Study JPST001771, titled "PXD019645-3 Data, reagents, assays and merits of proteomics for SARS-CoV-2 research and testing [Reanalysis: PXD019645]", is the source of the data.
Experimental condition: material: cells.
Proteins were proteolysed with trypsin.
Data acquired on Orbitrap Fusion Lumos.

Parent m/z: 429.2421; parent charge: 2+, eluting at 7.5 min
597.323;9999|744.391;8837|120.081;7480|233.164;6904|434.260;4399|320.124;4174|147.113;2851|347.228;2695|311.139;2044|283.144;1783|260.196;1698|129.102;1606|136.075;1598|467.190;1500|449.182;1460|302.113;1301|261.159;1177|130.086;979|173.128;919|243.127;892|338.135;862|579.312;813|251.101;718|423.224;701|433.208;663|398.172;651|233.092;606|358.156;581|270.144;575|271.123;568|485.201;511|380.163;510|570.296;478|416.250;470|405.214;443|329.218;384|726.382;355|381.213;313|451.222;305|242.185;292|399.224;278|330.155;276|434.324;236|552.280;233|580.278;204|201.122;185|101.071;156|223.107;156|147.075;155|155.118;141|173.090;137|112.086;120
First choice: IFYSSIK
How sure: secure, 99%
Theoretical neutral mass: 856.4695 Da; Precursor mass error: +0.2 ppm; Bonds covered: 6 of 6; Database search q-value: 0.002; Measured neutral mass: 856.470 Da; Order not fixed by the main ion series: none
Marked peaks: [(120.081, "imm(F)"), (129.102, "y(1)-H2O"), (130.086, "y(1)-NH3"), (136.075, "imm(Y)"), (147.113, "y(1)"), (173.128, "int SI-CO"), (201.122, "int SI"), (223.107, "int YS-CO"), (233.092, "int YS-H2O"), (233.164, "a(2)"), (242.185, "y(2)-H2O"), (251.101, "int YS"), (260.196, "y(2)"), (261.159, "b(2)"), (283.144, "int FY-CO"), (311.139, "int FY"), (320.124, "int YSS-H2O"), (329.218, "y(3)-H2O"), (338.135, "int YSS"), (347.228, "y(3)"), (380.163, "int FYS-H2O"), (398.172, "int FYS"), (416.250, "y(4)-H2O"), (434.260, "y(4)"), (451.222, "int YSSI"), (485.201, "int FYSS"), (579.312, "y(5)-H2O"), (580.278, "b(5)-H2O"), (597.323, "y(5)"), (726.382, "y(6)-H2O"), (744.391, "y(6)")]